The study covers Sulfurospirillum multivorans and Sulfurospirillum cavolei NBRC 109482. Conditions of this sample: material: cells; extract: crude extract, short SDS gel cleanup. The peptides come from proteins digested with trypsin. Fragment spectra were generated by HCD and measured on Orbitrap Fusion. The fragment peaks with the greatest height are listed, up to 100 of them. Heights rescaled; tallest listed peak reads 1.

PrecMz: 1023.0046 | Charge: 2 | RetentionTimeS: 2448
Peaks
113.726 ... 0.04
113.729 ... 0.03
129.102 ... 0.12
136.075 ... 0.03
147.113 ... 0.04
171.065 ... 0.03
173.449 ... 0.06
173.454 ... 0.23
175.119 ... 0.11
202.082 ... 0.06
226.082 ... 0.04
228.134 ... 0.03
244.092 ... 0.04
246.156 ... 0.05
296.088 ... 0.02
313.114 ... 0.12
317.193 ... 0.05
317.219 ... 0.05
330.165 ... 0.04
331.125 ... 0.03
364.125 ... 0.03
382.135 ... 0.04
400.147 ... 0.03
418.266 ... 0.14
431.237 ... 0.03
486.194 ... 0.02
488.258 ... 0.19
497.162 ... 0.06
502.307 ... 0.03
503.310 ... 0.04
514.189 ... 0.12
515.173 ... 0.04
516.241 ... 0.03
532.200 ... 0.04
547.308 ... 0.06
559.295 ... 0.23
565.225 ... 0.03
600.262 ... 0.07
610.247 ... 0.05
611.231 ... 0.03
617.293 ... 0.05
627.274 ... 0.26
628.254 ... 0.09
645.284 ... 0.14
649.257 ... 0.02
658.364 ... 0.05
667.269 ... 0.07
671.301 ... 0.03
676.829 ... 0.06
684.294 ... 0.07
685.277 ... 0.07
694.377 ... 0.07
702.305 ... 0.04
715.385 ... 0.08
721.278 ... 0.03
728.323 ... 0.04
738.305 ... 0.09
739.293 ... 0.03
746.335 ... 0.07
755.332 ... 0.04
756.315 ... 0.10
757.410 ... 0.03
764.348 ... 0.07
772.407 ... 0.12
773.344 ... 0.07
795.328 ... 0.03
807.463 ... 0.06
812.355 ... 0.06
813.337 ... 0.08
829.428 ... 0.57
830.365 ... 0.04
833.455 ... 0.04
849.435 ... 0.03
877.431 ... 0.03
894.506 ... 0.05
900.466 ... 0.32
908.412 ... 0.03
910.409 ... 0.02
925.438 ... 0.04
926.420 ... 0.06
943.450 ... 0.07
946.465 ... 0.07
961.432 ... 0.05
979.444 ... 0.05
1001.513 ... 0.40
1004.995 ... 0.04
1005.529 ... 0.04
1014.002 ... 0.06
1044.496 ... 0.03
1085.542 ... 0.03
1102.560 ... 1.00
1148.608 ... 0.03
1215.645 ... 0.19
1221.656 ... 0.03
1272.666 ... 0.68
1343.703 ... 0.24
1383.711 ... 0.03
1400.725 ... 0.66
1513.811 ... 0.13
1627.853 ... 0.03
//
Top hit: ENSSNLGAGITTAGGGVAGNAAR
Probability: 0.99
Modifications: none; Explained intensity: 74%; Bonds covered: 21 of 22; Protein's organism: Sulfurospirillum multivorans; Observed mass: 2043.995 Da; Order not fixed by the main ion series: E1-N2
Fragment assignments:
175.12: y1
202.08: int NS
226.08: b2-18
228.13: int NL
244.09: b2
246.16: y2
313.11: b3-18
317.19: y3
331.13: b3
400.15: b4-18
431.24: y4
488.26: y5
514.19: b5-18
515.17: b5-17
532.20: b5
559.30: y6
617.29: a6
627.27: b6-18
628.25: b6-17
645.28: b6
658.36: y7
684.29: b7-18
685.28: b7-17
702.31: b7
715.39: y8
755.33: b8-18
756.32: b8-17
757.41: y18(2+)
772.41: y9
773.34: b8
812.36: b9-18
813.34: b9-17
829.43: y10
830.37: b9
849.44: y20-17(2+)
900.47: y11
925.44: b10-18
926.42: b10-17
943.45: b10
1001.51: y12
1014.00: precursor-18(2+)
1044.50: b11
1085.54: y13-17
1102.56: y13
1215.65: y14
1272.67: y15
1343.70: y16
1400.73: y17
1513.81: y18
1627.85: y19